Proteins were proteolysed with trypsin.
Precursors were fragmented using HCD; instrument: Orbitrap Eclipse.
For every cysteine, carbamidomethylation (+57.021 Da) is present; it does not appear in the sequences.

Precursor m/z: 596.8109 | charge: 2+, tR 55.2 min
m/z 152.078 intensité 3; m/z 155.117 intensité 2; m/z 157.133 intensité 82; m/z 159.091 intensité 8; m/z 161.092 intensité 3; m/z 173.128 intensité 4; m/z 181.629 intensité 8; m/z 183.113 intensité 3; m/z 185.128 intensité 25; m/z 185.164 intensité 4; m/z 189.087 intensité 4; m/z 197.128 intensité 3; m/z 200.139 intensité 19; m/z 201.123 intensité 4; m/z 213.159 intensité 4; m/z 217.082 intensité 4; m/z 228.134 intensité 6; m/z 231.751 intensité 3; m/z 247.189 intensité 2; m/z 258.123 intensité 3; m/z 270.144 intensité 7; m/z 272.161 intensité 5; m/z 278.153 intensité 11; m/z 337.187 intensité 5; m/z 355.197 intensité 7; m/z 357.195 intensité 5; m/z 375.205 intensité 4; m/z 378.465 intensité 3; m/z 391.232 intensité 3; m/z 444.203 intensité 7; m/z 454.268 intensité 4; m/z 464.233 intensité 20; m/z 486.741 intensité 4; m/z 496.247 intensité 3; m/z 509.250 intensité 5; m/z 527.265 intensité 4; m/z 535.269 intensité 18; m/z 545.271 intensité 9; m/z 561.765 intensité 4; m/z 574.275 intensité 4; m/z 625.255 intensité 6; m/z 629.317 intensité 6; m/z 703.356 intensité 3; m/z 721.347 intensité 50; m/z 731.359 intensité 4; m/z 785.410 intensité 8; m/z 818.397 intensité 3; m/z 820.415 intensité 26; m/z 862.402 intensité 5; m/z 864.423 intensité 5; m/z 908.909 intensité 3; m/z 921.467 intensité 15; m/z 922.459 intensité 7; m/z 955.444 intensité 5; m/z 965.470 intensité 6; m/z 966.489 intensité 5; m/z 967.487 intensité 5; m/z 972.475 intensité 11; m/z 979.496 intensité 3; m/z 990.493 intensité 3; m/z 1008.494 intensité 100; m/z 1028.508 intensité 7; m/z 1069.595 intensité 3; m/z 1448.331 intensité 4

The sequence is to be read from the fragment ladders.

The precursor sits at m/z 596.8109 with charge 2+, so the neutral mass is 1191.607 Da.

Start at 19.018 (water plus a proton) and follow the y series from the C-terminus:
y2 278.153: +259.135 = a gap that could be K + M
y3 464.233: +186.080 = W
y4 535.269: +71.036 = A
y5 721.347: +186.078 = W
y6 820.415: +99.068 = V
y7 921.467: +101.052 = T
y8 1008.494: +87.027 = S
From the final y ion to the full peptide (MH+): 184.12 = a gap that could be A + L/I

b ladder, starting at 1.007 for a proton, read from the N-terminus:
b2 185.128: +184.121 = a gap that could be A + L/I
b3 272.161: +87.033 = S

Putting the steps together: [gap 184.121]STVWAW[gap 259.135]. This is not a full sequence.

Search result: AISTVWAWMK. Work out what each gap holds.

184.121: AI, 184.121 by calculation
259.135: MK, 259.135 by calculation
The whole peptide comes to 1191.611 Da, against 1191.607 measured.

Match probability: 0.99
Fragment matches: 157.13 [a2], 159.09 [immonium W], 161.09 [int. ST-28], 173.13 [int. IS-28], 183.11 [int. IS-18], 185.13 [b2], 189.09 [int. ST], 201.12 [int. IS], 258.12 [int. WA], 272.16 [b3], 278.15 [y2], 355.20 [b4-18], 444.20 [int. WAW], 454.27 [b5-18], 464.23 [y3], 535.27 [y4], 721.35 [y5], 820.42 [y6], 921.47 [y7], 990.49 [y8-18], 1008.49 [y8], 1028.51 [b9-18]